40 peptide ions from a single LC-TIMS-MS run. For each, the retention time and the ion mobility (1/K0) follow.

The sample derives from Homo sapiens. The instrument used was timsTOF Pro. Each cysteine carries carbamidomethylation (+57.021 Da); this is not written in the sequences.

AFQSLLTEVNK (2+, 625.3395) RT 59.1 min; 1/K0 = 0.924
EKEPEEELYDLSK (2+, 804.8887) RT 47.8 min; 1/K0 = 1.028
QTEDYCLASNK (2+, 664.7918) RT 27.2 min; 1/K0 = 0.942
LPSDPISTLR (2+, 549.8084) RT 53.3 min; 1/K0 = 0.886
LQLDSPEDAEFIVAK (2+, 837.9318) RT 70.9 min; 1/K0 = 1.105
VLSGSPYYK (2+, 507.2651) RT 32.3 min; 1/K0 = 0.869
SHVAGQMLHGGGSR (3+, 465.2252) RT 12.9 min; 1/K0 = 0.805
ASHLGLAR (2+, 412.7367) RT 14.8 min; 1/K0 = 0.786
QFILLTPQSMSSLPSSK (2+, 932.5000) RT 79.7 min; 1/K0 = 1.144
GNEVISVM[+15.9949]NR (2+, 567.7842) RT 29.4 min; 1/K0 = 0.871
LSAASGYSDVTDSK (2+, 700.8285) RT 34.9 min; 1/K0 = 0.982
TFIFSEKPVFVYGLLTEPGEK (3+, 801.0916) RT 93.1 min; 1/K0 = 0.946
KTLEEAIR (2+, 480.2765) RT 23.1 min; 1/K0 = 0.847
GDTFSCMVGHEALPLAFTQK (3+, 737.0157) RT 75.8 min; 1/K0 = 0.999
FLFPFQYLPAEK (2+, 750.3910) RT 94.7 min; 1/K0 = 1.012
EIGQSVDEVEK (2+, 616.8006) RT 32.2 min; 1/K0 = 0.924
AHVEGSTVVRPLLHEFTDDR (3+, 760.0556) RT 53.2 min; 1/K0 = 0.975
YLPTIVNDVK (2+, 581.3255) RT 55.0 min; 1/K0 = 0.912
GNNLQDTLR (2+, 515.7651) RT 30.7 min; 1/K0 = 0.858
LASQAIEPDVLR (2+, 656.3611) RT 52.7 min; 1/K0 = 0.957
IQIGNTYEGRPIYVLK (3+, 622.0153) RT 58.4 min; 1/K0 = 0.955
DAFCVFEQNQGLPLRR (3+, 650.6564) RT 68.2 min; 1/K0 = 0.854
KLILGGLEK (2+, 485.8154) RT 38.2 min; 1/K0 = 0.868
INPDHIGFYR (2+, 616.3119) RT 41.8 min; 1/K0 = 0.932
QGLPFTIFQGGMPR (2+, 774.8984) RT 85.4 min; 1/K0 = 1.017
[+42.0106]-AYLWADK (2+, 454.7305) RT 45.4 min; 1/K0 = 0.815
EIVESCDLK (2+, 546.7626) RT 33.2 min; 1/K0 = 0.870
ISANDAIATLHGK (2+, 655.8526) RT 44.5 min; 1/K0 = 0.966
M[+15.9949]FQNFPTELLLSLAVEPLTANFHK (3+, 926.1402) RT 109.8 min; 1/K0 = 1.134
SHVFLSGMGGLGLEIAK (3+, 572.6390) RT 73.0 min; 1/K0 = 0.910
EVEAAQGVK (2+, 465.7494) RT 15.9 min; 1/K0 = 0.804
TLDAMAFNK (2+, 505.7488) RT 44.1 min; 1/K0 = 0.842
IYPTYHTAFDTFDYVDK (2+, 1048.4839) RT 69.8 min; 1/K0 = 1.216
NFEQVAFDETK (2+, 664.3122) RT 50.4 min; 1/K0 = 0.965
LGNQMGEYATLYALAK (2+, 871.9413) RT 73.0 min; 1/K0 = 1.118
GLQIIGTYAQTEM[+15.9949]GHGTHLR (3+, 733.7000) RT 46.9 min; 1/K0 = 0.956
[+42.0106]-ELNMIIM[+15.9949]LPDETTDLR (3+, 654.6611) RT 76.9 min; 1/K0 = 0.867
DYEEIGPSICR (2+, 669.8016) RT 48.1 min; 1/K0 = 0.939
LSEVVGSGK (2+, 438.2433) RT 21.2 min; 1/K0 = 0.776
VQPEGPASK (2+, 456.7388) RT 11.2 min; 1/K0 = 0.785